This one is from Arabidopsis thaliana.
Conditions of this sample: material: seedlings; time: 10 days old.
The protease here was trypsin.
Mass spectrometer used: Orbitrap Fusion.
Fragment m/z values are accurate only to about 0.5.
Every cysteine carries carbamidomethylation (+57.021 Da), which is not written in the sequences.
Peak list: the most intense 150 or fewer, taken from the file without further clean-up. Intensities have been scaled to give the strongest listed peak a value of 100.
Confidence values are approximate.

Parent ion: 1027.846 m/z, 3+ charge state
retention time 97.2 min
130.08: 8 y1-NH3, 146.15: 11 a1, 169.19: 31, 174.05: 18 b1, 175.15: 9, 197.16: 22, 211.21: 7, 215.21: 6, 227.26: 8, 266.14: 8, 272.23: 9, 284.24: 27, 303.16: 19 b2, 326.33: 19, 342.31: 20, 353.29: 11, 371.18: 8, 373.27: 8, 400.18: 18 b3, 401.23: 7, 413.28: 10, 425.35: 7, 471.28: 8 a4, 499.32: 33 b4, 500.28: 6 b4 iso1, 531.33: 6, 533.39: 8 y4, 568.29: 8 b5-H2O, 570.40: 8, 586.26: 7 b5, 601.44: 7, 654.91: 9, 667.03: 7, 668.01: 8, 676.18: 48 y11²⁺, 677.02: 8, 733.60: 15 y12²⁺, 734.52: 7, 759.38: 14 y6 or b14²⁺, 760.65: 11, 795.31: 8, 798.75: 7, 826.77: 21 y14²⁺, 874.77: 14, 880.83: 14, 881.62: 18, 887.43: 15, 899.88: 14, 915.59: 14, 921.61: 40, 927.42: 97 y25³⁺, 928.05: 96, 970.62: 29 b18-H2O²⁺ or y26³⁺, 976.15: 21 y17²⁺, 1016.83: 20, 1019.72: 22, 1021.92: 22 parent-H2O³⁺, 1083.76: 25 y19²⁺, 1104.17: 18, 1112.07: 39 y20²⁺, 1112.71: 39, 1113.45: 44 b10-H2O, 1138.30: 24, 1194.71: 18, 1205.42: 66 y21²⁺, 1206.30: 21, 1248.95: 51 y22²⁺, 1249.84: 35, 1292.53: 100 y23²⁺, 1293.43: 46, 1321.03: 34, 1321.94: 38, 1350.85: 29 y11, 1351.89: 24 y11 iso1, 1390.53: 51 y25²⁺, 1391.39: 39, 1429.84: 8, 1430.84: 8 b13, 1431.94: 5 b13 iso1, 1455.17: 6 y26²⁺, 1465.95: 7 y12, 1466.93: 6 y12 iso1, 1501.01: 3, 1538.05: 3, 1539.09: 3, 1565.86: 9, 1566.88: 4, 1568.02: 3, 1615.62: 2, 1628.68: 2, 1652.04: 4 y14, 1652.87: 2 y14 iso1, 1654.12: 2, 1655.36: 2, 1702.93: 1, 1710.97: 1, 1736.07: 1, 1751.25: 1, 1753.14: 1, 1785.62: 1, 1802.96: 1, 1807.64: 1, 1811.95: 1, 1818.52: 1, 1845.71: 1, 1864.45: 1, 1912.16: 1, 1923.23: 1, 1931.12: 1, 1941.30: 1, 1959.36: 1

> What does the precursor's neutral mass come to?
It is 3080.516 Da, since (m/z − 1.00728) × 3 gives that value.

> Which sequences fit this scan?
1. [+42.0106]-MEPVSSWGNTSLVSVDPEIHDLIEKEK (prob. 99%)

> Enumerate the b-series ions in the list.
b1, b2, b3, b4, b5 and b13.